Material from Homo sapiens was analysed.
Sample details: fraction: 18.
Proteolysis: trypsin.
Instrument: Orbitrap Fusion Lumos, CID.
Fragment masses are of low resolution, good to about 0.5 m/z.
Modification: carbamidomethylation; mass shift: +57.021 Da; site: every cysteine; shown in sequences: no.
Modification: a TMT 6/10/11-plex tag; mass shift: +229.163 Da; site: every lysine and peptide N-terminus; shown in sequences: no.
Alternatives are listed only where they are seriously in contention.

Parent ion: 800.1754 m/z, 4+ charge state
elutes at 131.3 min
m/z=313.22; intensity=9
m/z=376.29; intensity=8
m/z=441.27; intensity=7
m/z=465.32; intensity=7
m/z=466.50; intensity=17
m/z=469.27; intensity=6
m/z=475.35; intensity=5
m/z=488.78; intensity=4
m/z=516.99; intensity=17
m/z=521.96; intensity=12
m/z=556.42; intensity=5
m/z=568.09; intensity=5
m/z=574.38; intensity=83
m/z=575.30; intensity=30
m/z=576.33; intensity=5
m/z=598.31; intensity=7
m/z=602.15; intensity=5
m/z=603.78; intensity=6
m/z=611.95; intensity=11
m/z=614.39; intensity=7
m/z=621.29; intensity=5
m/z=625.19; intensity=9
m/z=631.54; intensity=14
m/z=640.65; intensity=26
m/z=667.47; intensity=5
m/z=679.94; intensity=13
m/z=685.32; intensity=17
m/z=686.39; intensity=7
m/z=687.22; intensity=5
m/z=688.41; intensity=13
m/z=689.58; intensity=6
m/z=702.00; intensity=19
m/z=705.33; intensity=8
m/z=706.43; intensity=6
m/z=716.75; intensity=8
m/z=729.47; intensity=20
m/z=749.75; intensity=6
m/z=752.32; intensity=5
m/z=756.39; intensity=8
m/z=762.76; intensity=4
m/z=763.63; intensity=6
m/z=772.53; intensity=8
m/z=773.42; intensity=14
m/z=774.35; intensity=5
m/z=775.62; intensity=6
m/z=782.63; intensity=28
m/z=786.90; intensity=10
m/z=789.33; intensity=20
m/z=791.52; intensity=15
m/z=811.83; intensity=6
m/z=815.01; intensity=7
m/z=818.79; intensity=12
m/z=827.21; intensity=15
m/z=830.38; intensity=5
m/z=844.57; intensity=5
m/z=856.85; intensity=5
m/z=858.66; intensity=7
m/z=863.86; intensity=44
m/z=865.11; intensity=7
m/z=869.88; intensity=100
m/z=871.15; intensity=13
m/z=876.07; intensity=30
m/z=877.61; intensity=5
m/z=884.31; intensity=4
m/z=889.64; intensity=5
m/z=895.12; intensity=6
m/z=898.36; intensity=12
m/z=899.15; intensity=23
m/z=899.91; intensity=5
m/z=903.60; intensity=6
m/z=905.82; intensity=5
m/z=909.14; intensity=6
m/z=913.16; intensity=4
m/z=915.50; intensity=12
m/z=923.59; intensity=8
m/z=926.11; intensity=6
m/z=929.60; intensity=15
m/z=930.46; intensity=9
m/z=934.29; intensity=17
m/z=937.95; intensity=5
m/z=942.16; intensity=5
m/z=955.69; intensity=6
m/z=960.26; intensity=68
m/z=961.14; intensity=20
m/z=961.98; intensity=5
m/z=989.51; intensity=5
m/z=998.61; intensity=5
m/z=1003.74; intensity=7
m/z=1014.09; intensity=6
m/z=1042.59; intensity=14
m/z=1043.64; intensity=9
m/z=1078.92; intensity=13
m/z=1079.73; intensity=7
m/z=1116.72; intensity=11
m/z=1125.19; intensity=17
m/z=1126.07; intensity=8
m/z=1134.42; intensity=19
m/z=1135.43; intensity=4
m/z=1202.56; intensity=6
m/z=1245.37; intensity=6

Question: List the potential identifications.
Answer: DLGVTDVLCEACDQLGW[Trp->Kynurenin]TKPTK (confidence 90%)

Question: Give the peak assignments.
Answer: y(1) at 376.29, y(4)^2 at 466.50, y(5)^2 at 516.99, y(3) at 574.38, y(3) isotope at 575.30, y(6)^2 at 611.95, b(4) at 614.39, y(7)^2 at 640.65, b(11)^2 at 702.00, y(11)^2 at 898.36, b(7) at 929.60, b(7) isotope at 930.46, y(12)^2 at 934.29, b(15)^2 at 960.26, y(13)^2 at 998.61, b(8) at 1042.59, b(8) isotope at 1043.64, y(14)^2 at 1078.92, b(18)-H2O^2 at 1125.19, b(18)^2 at 1134.42, b(9) at 1202.56